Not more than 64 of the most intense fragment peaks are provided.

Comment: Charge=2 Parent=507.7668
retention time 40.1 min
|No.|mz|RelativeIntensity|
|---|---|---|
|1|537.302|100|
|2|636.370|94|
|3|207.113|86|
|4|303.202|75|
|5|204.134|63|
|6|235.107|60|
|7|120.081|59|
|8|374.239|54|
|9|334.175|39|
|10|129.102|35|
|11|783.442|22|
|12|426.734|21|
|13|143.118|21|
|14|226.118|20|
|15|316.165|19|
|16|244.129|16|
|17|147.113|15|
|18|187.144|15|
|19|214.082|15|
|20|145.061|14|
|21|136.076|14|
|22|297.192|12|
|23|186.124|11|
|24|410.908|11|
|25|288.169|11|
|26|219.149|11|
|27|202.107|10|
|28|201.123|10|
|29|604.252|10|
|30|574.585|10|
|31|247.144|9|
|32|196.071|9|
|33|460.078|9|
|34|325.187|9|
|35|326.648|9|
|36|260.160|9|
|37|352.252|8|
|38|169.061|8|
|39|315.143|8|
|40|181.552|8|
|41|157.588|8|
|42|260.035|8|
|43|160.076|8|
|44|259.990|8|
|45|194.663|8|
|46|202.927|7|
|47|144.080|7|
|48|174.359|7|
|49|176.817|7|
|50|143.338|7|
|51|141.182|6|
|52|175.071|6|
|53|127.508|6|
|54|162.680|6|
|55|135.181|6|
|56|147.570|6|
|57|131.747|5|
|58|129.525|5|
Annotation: 120.081 [F immonium]; 129.102 [y1-H2O]; 136.076 [Y immonium]; 145.061 [b2]; 147.113 [y1]; 175.071 [SS internal]; 186.124 [y2-H2O]; 204.134 [y2]; 207.113 [SF-CO internal]; 214.082 [b3-H2O]; 219.149 [FV-CO internal]; 235.107 [SF internal]; 247.144 [FV internal]; 303.202 [y3]; 316.165 [SFV-H2O internal]; 334.175 [SFV internal]; 374.239 [y4]; 426.734 [y8-H2O 2+]; 537.302 [y5]; 636.370 [y6]; 783.442 [y7]
Proposed peptide: GSSFVYAVGK
Confidence: 99%
Modified residues: none
Calculated monoisotopic mass: 1013.5182 Da
Bonds covered: 8 of 9
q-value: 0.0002
Protein match: Molybdate ABC transporter substrate-binding protein (THSYN_09650, A0A2K8U6M3)
Protein positions: 95-104
Protein's organism: Candidatus Thiodictyon
Neutral mass: 1013.519 Da

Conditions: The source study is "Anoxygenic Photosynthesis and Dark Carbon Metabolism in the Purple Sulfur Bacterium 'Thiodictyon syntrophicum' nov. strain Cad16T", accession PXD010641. The biological source of the sample is Candidatus Thiodictyon syntrophicum str. Cad16. Conditions of this sample: strain: Cad16T; genome: GCA_002813775.1; material: cells from in situ dialysis bag culture; medium: autotrophic Pfennig's medium II; setting: Lake Cadagno chemocline, in situ. The enzyme used for digestion was trypsin. The instrument was Q Exactive, and the fragmentation method was HCD.